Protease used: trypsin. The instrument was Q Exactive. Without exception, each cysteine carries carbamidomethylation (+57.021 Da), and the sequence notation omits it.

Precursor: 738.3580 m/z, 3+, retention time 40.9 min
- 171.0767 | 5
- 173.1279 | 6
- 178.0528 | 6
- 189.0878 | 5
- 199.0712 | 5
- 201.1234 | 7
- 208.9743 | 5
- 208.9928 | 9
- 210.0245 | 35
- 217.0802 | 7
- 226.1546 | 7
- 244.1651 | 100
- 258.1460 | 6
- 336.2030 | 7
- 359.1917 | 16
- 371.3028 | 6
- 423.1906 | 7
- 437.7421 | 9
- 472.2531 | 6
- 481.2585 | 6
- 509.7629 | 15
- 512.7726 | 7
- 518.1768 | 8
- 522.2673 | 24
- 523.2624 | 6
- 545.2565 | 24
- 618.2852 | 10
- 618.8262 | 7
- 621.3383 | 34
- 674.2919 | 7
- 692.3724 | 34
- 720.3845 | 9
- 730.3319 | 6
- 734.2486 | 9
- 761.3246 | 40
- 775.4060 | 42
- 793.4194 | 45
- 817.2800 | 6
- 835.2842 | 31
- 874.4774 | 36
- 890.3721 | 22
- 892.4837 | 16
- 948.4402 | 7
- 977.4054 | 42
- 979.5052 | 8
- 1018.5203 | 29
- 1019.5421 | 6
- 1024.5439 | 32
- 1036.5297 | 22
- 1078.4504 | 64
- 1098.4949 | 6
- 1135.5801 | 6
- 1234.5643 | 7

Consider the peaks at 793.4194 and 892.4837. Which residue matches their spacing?
Observed difference: 99.0643. Matching residue: valine (V). Residue mass: 99.0684.

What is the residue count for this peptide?
Peptide length = 22 residues.

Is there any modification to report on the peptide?
Modifications to report: none.

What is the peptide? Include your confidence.
VVHDAVATVSGVTSESEGEDPK
Confidence: 99%
Other possibilities: none in contention

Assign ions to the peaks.
244.1651 (y2 +PK); 359.1917 (y3 +D); 545.2565 (y5 +GE); 674.2919 (y6 +E); 761.3246 (y7 +S); 890.3721 (y8 +E); 977.4054 (y9 +S); 1078.4504 (y10 +T); 336.2030 (b3 +VVH); 522.2673 (b5 +DA); 621.3383 (b6 +V); 692.3724 (b7 +A); 793.4194 (b8 +T); 892.4837 (b9 +V); 1036.5297 (b11 +SG); 618.8262 (b13++ +VT); 226.1546 (y2-H2O); 775.4060 (b8-H2O); 874.4774 (b9-H2O); 437.7421 (b9-H2O++); 481.2585 (b10-H2O++); 1018.5203 (b11-H2O); 509.7629 (b11-H2O++); 171.0767 (int(TS-H2O)); 173.1279 (int(TV-CO)); 189.0878 (int(TS)); 199.0712 (int(SE-H2O)); 201.1234 (int(TV)); 217.0802 (int(SE)); 258.1460 (int(GVT))

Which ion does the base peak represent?
You are looking at y2 at m/z 244.1651, which corresponds to the last 2 residues (PK), charge 1+.